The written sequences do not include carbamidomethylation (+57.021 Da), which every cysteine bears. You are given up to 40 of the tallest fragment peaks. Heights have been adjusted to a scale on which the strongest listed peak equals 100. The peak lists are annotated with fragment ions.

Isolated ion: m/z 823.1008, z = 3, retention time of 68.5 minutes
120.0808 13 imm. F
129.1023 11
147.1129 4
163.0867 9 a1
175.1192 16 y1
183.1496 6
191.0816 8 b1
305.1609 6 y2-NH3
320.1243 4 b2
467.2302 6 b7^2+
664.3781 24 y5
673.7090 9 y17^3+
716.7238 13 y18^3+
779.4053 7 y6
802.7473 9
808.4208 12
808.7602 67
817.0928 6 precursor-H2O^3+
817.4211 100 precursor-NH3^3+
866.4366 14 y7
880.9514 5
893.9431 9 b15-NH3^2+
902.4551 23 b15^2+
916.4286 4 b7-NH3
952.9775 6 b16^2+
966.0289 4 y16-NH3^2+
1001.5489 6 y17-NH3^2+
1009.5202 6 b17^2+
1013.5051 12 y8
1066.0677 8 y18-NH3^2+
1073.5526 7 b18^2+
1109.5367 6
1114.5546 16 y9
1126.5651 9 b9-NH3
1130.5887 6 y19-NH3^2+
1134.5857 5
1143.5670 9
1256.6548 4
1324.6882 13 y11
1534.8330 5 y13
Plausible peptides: {"(+43.01)-FEEATRRPLPLTFSDTLQFR": "confident"}
Monoisotopic mass: 2466.2656 Da
Precursor mass error: +6.1 ppm
Bond coverage: 14 of 19
Organism: Homo sapiens
Precursor neutral mass: 2466.281 Da

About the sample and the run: Sample organism: Homo sapiens. The sample: clinical group: histologically normal; time: adult; material: natural killer cells; extract: basic reversed-phase peptide fractionation; method: basic reversed-phase fractionation, LTQ Orbitrap Elite; fraction: 13. Proteins were cut into peptides with trypsin. Fragmentation: HCD.